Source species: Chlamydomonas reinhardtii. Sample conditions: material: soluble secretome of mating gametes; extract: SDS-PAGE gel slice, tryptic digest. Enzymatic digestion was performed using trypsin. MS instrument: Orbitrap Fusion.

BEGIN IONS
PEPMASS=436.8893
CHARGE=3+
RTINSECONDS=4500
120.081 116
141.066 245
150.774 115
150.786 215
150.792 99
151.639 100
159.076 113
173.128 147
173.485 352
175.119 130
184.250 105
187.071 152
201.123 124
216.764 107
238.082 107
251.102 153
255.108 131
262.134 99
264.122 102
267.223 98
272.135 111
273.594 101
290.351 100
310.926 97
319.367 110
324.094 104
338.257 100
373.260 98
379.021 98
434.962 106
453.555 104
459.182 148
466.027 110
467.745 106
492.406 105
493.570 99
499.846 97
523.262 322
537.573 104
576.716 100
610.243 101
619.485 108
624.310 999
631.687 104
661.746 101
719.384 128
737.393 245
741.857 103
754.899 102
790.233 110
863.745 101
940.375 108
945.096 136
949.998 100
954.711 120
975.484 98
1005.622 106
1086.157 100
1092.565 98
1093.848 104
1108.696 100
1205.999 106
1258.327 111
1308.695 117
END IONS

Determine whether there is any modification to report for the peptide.
None to report.

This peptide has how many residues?
12 residues.

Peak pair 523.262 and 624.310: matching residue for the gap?
It works out to 101.048, which fits threonine (T) (residue mass 101.048).

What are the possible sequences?
GEANSIITSFNR
Confidence: 99%

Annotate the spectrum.
y1 175.12; y4 523.26; y4^2+ 262.13; y5 624.31; y6 737.39; b2 187.07; b5 459.18; y2-NH3 272.14; y6-H2O 719.38; a2 159.08; imm. F 120.08

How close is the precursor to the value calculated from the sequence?
The computed m/z is 436.8896; the error is therefore -0.7 ppm.

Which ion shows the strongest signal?
At m/z 624.310: y5, corresponding to the last 5 residues (TSFNR), charge 1+.

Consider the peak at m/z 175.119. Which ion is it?
m/z: 175.119 | Ion: y1 | Description: the last residue (R), charge 1+